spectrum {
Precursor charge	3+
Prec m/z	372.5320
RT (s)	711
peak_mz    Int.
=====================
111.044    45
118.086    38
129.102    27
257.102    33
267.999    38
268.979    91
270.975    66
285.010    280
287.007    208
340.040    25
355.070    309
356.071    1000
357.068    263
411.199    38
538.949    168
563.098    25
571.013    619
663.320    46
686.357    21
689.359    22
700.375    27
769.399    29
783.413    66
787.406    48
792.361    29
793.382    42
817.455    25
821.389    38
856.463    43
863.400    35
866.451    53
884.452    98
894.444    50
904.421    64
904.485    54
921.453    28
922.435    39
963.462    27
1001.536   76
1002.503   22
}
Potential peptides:
1. NPSKNREATV [0.90]
Mods: none | Theoretical neutral mass: 1114.5731 Da | Error: +1.0 ppm | Bonds covered: 5 of 9 | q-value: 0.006 | Protein: F-box-like/WD repeat-containing protein TBL1X (TBL1X, O60907) | Location: 186-195 | Species: Homo sapiens | Precursor neutral mass: 1114.574 Da | Order taken from the database: N5-T9
Explained peaks: 1001.536: y_9, 904.485: y_8, 118.086: y_1, 817.455: y_7, 689.359: y_6

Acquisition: The sample derives from Homo sapiens. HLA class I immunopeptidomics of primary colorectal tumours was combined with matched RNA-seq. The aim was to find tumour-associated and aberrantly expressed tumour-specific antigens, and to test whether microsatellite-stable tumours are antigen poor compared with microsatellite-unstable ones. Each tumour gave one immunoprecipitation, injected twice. Conditions of this sample: material: primary tumor tissue (colon); clinical group: colorectal adenocarcinoma; extract: HLA class I peptides (W6/32 immunoprecipitation). There was no protease digestion in this experiment. Instrument | Orbitrap Ascend.